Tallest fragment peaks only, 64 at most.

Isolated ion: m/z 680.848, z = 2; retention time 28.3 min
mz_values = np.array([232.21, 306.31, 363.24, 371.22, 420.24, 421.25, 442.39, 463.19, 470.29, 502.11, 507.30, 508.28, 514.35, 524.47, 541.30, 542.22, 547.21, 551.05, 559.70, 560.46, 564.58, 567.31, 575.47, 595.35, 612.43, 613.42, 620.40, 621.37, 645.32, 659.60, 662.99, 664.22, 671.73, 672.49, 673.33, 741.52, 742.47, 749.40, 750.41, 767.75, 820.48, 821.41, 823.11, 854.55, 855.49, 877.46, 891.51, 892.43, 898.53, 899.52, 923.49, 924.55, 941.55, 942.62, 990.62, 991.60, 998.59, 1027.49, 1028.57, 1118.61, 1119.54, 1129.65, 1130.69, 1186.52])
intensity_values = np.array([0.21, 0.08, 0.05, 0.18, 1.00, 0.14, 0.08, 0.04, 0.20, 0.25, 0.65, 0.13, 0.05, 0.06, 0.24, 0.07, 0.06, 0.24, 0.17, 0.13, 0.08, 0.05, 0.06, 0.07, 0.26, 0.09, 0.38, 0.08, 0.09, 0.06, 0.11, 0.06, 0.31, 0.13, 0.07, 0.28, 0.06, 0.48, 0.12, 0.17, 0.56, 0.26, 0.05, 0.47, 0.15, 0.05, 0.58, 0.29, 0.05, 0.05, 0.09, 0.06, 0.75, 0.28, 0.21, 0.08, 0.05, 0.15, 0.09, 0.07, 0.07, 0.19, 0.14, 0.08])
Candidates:
1. LEQVAAEISGMGR | very strong, 99%
Chemical formula: C56H97N17O20S; Calculated mass: 1359.6816 Da; Share of listed intensity explained: 79%; Cleavages seen: 11 of 12; Measured neutral mass: 1359.681 Da; Order taken from the database: L1-E2
Fragment assignments: y4 = 420.24; b9 = 941.55; y5 = 507.30; y9 = 891.51; y8 = 820.48; y7 = 749.40; b8 = 854.55; y6 = 620.40; p-H2O++ = 671.73; y9 isotope = 892.43; b9 isotope = 942.62; b7 = 741.52; y8 isotope = 821.41; b6 = 612.43; b5 = 541.30; y10 = 990.62; y2 = 232.21; b4 = 470.29; b11 = 1129.65; b3 = 371.22; b8 isotope = 855.49; y4 isotope = 421.25; b11 isotope = 1130.69; y5 isotope = 508.28; y7 isotope = 750.41; b9-H2O = 923.49; b6 isotope = 613.42; y6 isotope = 621.37; y10 isotope = 991.60; b12 = 1186.52; a4 = 442.39; y11 = 1118.61; b6-NH3 = 595.35; b5 isotope = 542.22; b7 isotope = 742.47; b5-NH3 = 524.47; y3 = 363.24; b10 = 998.59

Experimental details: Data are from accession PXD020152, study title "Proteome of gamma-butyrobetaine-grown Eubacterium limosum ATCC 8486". Biological source: Eubacterium limosum. Conditions of this sample: strain: ATCC 8486; genome: CP019962.1; material: cells; treatment: gamma-butyrobetaine as growth substrate; dose: 50 mM; medium: defined anaerobic low salt medium. Protease for the digest: trypsin. Acquisition was done on Orbitrap Fusion. MS2 resolution: low (0.5 m/z tolerance).